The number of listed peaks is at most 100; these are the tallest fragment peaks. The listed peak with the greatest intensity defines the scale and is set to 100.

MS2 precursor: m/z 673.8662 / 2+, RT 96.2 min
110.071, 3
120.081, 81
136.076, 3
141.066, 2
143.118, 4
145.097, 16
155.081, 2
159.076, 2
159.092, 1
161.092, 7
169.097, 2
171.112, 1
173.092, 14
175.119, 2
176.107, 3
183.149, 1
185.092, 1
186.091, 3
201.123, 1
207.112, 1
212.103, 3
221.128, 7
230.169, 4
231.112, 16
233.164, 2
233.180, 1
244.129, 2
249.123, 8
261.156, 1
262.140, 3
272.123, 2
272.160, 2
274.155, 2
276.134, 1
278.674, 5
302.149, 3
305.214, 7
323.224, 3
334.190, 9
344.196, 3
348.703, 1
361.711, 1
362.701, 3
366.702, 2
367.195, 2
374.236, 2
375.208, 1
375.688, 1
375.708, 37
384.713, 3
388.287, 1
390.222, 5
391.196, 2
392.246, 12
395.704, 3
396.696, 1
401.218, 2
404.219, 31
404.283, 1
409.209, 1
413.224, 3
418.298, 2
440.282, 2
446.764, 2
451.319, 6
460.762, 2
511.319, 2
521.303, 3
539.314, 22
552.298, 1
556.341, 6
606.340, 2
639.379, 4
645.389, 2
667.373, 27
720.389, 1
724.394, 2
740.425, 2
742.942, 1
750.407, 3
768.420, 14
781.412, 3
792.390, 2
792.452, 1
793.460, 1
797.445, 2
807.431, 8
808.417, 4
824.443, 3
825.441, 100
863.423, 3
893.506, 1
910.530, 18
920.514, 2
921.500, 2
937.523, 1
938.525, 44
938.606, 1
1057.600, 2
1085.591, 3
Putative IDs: {"[+304.2071]-SFQTGLFTAA": "99%"}
Elemental formula: C56[13C]7H96N12[15N]2O18 | Mass error: -1.8 ppm | Matched intensity: 69% | Precursor neutral mass: 1345.718 Da | Cleavage: one end was not made by the enzyme
Peak labels:
120.081  Imm-F
141.066  int. TG-H2O
143.118  int. GL-CO
145.097  int. TA-CO
155.081  int. TA-H2O
159.076  int. TG
161.092  y2
171.112  int. GL
173.092  int. TA
221.128  int. FT-CO
231.112  int. FT-H2O
244.129  y3-H2O
249.123  int. FT
262.140  y3
272.160  int. TGL
276.134  int. FQ
305.214  whole tag
391.196  y4-H2O
392.246  b1
409.209  y4
511.319  a2
521.303  b2-H2O
539.314  b2
639.379  a3
667.373  b3
740.425  a4
750.407  b4-H2O
768.420  b4
797.445  a5
807.431  b5-H2O
808.417  y8
825.441  b5
910.530  a6
920.514  b6-H2O
921.500  b6-NH3
938.525  b6
1057.600  a7
1085.591  b7

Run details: Species: Homo sapiens. Digestion: trypsin. Which instrument and fragmentation? Orbitrap Exploris 480 and HCD.